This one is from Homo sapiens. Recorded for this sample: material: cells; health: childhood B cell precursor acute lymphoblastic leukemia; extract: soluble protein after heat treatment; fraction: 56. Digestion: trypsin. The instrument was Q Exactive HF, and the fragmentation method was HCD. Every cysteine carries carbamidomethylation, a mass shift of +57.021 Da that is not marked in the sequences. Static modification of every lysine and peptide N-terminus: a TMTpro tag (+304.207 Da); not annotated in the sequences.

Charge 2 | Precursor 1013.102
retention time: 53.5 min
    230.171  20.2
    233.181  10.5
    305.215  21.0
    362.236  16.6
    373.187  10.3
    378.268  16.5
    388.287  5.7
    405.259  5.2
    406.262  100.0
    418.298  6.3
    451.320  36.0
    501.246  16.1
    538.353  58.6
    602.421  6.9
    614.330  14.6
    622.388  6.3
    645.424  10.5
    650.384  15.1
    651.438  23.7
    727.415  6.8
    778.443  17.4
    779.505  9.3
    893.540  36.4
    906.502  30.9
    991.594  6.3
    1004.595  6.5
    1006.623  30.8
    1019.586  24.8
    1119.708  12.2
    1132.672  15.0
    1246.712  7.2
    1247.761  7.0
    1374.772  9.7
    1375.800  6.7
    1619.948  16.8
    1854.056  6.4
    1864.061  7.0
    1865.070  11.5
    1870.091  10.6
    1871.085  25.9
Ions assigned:
| m/z | ion |
|---|---|
| 451.320 | y1 |
| 538.353 | y2 |
| 651.438 | y3 |
| 893.540 | y5 |
| 1006.623 | y6 |
| 1119.708 | y7 |
| 1247.761 | y8 |
| 1619.948 | y11 |
| 406.262 | b1 |
| 650.384 | b3 |
| 778.443 | b4 |
| 906.502 | b5 |
| 1019.586 | b6 |
| 1132.672 | b7 |
| 1246.712 | b8 |
| 1374.772 | b9 |
| 378.268 | a1 |
| 622.388 | a3 |
| 991.594 | a6 |
| 1004.595 | precursor-NH3(2+) |
| 373.187 | int(PFQ) |
| 501.246 | int(PFQQ) |
| 614.330 | int(PFQQI) |
| 727.415 | int(PFQQII) |
| 305.215 | intact tag |
Best candidate: TPFQQIINQISK, 99%
Chemical formula: C80[13C]14H155N19[15N]4O25
Monoisotopic mass: 2024.1916 Da
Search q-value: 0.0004
Protein: Dual specificity protein kinase TTK (TTK, P33981)
Protein positions: 732-743
Organism: Homo sapiens
Residues the ladder does not order: P2-F3